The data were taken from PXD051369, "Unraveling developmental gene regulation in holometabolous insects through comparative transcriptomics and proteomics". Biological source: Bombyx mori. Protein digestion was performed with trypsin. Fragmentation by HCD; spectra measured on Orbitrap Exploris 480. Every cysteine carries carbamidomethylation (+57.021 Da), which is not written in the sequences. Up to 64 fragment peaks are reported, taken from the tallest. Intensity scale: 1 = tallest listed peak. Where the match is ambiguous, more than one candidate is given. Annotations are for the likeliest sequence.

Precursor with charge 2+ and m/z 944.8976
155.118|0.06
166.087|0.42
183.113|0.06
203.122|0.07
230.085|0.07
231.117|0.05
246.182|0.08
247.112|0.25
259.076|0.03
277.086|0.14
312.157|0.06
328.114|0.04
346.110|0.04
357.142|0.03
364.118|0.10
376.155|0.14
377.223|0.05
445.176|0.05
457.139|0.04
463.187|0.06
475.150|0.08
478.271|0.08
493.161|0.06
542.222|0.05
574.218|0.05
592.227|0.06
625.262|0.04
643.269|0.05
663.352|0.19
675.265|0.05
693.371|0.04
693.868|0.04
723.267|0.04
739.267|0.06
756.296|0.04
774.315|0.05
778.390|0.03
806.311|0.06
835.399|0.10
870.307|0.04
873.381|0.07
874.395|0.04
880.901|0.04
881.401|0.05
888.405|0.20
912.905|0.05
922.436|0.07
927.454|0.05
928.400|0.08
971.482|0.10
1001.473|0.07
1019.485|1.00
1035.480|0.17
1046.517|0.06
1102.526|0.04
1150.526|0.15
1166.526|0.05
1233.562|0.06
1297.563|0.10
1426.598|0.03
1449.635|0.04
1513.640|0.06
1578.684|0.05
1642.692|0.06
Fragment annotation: 246.182 y2, 377.223 y3, 478.271 y4, 663.352 y6, 835.399 y8, 922.436 y9, 1019.485 y10, 1150.526 y11, 1297.563 y12, 1426.598 y13, 1513.640 y14, 1642.692 y15, 247.112 b2, 376.155 b3, 463.187 b4, 592.227 b5, 739.267 b6, 870.307 b7, 1001.473 y10-H2O, 1233.562 y12-CH4SO, 1449.635 y14-CH4SO, 1578.684 y15-CH4SO, 183.113 b2-CH4SO, 312.157 b3-CH4SO, 445.176 b4-H2O, 574.218 b5-H2O, 675.265 b6-CH4SO, 806.311 b7-CH4SO, 203.122 int MV-CO, 231.117 int MV, 259.076 int M[+15.9949]E-H2O, 277.086 int M[+15.9949]E, 346.110 int M[+15.9949]ES-H2O, 357.142 int PSGD, 364.118 int M[+15.9949]ES, 493.161 int M[+15.9949]ESE, 542.222 int PSGDGQ
Assignment: VM[+15.9949]ESEM[+15.9949]MPSGDGQTMVK
Assignment confidence: fairly high
Other possibilities: VM[+15.9949]ESEMM[+15.9949]PSGDGQTMVK, very low
Localization is not certain.
Mods: oxidation on M2 and oxidation on M6
Chemical formula: C74H125N19O30S4
Calculated mass: 1887.7723 Da
Intensity explained: 65%
Bonds covered: 12 of 16
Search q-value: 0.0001